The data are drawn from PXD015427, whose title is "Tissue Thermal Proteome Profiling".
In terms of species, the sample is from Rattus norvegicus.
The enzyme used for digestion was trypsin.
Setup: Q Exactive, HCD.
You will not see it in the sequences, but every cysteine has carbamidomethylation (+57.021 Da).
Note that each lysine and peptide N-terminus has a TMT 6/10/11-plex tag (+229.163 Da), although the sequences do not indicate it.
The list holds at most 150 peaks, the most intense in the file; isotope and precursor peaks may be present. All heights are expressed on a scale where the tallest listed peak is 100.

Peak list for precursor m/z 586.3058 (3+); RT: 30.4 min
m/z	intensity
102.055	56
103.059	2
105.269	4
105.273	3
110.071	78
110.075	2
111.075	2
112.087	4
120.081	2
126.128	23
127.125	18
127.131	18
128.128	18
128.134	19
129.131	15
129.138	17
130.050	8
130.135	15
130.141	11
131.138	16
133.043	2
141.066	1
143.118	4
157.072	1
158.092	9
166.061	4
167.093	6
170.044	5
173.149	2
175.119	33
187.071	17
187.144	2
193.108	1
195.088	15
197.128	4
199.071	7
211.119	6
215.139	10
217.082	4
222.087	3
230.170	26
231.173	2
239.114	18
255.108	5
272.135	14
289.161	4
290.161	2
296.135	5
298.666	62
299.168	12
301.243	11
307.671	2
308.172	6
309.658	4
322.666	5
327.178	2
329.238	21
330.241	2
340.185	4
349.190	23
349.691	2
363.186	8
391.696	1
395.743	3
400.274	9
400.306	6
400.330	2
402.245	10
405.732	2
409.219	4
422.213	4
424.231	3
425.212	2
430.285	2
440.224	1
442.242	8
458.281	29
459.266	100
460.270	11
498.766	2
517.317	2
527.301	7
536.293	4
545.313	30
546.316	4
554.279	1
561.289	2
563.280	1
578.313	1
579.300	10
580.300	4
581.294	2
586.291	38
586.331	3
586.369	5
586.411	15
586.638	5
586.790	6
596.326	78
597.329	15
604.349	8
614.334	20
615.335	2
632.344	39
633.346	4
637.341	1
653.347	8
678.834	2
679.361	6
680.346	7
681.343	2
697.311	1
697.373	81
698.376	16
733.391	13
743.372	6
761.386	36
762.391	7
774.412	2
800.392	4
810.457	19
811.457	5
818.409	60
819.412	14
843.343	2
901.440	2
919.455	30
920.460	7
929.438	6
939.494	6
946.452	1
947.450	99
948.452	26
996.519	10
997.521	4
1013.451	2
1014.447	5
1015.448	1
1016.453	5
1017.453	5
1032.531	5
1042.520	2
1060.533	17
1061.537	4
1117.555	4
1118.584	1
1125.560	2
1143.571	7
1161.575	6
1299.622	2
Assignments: 175.119 = y1, 289.161 = y2, 402.245 = y3, 459.266 = y4, 596.326 = y5, 298.666 = y5++, 697.373 = y6, 349.190 = y6++, 810.457 = y7, 405.732 = y7++, 939.494 = y8, 996.519 = y9, 498.766 = y9++, 1125.560 = y10, 563.280 = y10++, 1299.622 = y12, 329.238 = b1, 458.281 = b2, 545.313 = b3, 632.344 = b4, 761.386 = b5, 818.409 = b6, 947.450 = b7, 1060.533 = b8, 1161.575 = b9, 158.092 = y1-NH3, 272.135 = y2-NH3, 442.242 = y4-NH3, 579.300 = y5-NH3, 679.361 = y6-H2O, 680.346 = y6-NH3, 340.185 = y6-H2O++, 554.279 = y10-H2O++, 527.301 = b3-H2O, 614.334 = b4-H2O, 743.372 = b5-H2O, 800.392 = b6-H2O, 929.438 = b7-H2O, 1042.520 = b8-H2O, 1143.571 = b9-H2O, 301.243 = a1, 430.285 = a2, 517.317 = a3, 604.349 = a4, 733.391 = a5, 919.455 = a7, 167.093 = int. HG-CO, 187.071 = int. EG, 187.144 = int. IT-CO, 195.088 = int. HG, 197.128 = int. IT-H2O, 199.071 = int. ES-H2O, 211.119 = int. TH-CO, 215.139 = int. IT, 217.082 = int. ES, 239.114 = int. TH, 296.135 = int. THG, 308.172 = int. HGL, 409.219 = int. ITHG, 422.213 = int. HGLN, 102.055 = imm E, 110.071 = imm H, 112.087 = imm R-NH3, 230.170 = cleaved tag, 126.128 = tag reporter, 127.125 = tag reporter, 127.131 = tag reporter, 128.128 = tag reporter, 128.134 = tag reporter, 129.131 = tag reporter, 129.138 = tag reporter, 130.135 = tag reporter, 130.141 = tag reporter, 131.138 = tag reporter, 103.059 = imm E M+1, 111.075 = imm H M+1, 231.173 = cleaved tag M+1, 299.168 = y5++ M+1, 330.241 = b1 M+1, 349.691 = y6++ M+1, 460.270 = y4 M+1, 546.316 = b3 M+1, 580.300 = y5-NH3 M+1, 597.329 = y5 M+1, 615.335 = b4-H2O M+1, 633.346 = b4 M+1, 681.343 = y6-NH3 M+1, 698.376 = y6 M+1, 762.391 = b5 M+1, 811.457 = y7 M+1, 819.412 = b6 M+1, 920.460 = a7 M+1, 948.452 = b7 M+1, 997.521 = y9 M+1, 1061.537 = b8 M+1
Shortlist:
  VESSEGEITHGLNR - 99%
Modified residues: only the fixed ones | Elemental formula: C70[13C]4H122N21[15N]O27 | Calculated mass: 1755.8954 Da | Mass error: +0.1 ppm | Matched intensity: 87% | Backbone bonds with an ion: 13 of 13 | Measured neutral mass: 1755.896 Da | Stretches of unproven order: none